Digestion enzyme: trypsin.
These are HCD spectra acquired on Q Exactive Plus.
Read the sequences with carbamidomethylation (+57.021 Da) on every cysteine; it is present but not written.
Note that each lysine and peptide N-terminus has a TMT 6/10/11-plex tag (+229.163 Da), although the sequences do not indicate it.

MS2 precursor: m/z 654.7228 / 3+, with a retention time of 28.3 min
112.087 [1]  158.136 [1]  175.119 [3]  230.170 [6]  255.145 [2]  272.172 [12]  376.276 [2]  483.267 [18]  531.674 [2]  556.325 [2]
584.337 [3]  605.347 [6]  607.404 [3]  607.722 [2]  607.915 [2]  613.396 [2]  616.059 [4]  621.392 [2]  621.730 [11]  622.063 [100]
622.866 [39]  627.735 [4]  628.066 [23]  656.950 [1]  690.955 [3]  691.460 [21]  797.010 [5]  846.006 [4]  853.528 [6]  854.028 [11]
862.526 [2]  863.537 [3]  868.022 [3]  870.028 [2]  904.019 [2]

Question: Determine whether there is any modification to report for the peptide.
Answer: Yes. What should be reported: phosphorylation on S7.

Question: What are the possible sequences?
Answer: KTPAKVS[Phospho]PNPR, 0.98

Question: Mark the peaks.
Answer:
- 112.087: imm. R-NH3
- 175.119: y1
- 230.170: cleaved tag
- 255.145: y2-NH3
- 272.172: y2
- 483.267: y4
- 622.063: precursor-H3PO4³⁺
- 656.950: b6²⁺
- 691.460: b7-H3PO4²⁺
- 797.010: b9-H3PO4²⁺

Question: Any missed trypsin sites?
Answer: Uncut after K1 and K5; total 2.

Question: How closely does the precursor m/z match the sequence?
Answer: Using the theoretical m/z of 654.7217, one obtains an error of +1.7 ppm.